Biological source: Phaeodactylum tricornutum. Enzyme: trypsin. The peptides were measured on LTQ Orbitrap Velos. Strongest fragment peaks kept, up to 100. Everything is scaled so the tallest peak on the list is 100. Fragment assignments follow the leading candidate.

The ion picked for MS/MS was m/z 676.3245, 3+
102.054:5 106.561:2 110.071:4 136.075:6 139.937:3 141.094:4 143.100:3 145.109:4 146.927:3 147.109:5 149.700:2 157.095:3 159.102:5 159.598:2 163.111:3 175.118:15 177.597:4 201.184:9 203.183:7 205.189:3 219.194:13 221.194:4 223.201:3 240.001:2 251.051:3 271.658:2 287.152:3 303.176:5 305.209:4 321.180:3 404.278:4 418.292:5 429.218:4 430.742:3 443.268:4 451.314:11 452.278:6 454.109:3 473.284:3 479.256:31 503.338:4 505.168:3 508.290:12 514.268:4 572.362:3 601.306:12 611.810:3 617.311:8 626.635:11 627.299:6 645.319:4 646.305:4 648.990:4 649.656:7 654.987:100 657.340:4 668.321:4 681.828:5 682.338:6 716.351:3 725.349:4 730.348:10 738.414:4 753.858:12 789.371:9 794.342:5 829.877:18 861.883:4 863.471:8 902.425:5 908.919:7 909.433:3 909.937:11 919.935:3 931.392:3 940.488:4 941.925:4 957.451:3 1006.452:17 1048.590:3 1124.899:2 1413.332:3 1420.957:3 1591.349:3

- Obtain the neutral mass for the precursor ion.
  2025.952 Da. Working: subtract the proton mass 1.00728 from the m/z, then multiply by 3.

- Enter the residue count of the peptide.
  14 residues long.

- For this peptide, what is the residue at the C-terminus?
  Arginine, i.e. R.

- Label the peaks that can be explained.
  175.12 → y1 +R
303.18 → y2 +Q
794.34 → y7
452.28 → b1 +[iTRAQ8plex]-F
479.26 → b5^2
617.31 → b7^2 +FE
681.83 → b8^2 +E
725.35 → b9^2 +S
753.86 → b10^2 +G
789.37 → b11^2 +A
514.27 → y5-CH4SO
601.31 → y6-CH4SO
730.35 → y7-CH4SO
1006.45 → y9-CH4SO
738.41 → b3-NH3
654.99 → precursor-CH4SO^3
102.05 → immonium E
305.21 → whole tag

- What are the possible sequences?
  [iTRAQ8plex]-FFRSDFEESGAM[Oxidation]QR
Confidence: 99%